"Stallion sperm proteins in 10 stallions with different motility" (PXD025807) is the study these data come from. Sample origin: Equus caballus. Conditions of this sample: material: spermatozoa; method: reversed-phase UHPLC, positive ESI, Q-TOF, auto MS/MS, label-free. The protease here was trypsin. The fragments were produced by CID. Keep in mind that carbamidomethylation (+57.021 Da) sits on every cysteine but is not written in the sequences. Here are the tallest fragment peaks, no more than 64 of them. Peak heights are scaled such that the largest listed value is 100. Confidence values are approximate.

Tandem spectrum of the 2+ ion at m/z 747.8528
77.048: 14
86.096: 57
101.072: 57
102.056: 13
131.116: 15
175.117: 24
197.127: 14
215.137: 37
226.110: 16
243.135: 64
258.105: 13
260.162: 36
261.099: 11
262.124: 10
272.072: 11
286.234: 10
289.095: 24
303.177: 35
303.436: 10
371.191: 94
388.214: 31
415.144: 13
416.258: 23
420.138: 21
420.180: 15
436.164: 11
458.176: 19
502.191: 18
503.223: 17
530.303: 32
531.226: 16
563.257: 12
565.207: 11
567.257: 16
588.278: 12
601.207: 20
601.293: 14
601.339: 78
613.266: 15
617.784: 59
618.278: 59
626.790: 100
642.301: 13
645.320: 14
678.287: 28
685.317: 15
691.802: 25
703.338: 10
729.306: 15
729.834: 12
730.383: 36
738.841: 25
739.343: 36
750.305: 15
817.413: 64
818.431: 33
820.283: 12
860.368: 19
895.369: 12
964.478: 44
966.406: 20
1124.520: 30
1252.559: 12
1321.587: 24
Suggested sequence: LEQCFSEANLQR [confident]
Modifications: only the fixed ones
Calculated monoisotopic mass: 1493.6933 Da
Mass error: -1.5 ppm
Cleavages seen: 10 of 11
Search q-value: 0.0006
Source protein: Acrosin-binding protein (ACRBP, A0A9L0R2I4)
Residues: 515-526
Species: Equus caballus
Measured neutral mass: 1493.691 Da
What each peak is: immonium L/I (86.096); immonium Q (101.072); immonium E (102.056); y(1) (175.117); a(2) (215.137); b(2) (243.135); int(EQ) (258.105); int(QC-CO) (261.099); int(QC) (289.095); y(2) (303.177); b(3) (371.191); y(3) (416.258); int(QCF) (436.164); a(4) (503.223); y(4) (530.303); b(4) (531.226); int(EQCF) (565.207); y(5) (601.339); y(10)-H2O 2+ (617.784); y(10)-NH3 2+ (618.278); y(10) 2+ (626.790); b(5) (678.287); y(6) (730.383); precursor-H2O 2+ (738.841); precursor-NH3 2+ (739.343); y(7) (817.413); y(8) (964.478); y(9) (1124.520); y(10) (1252.559)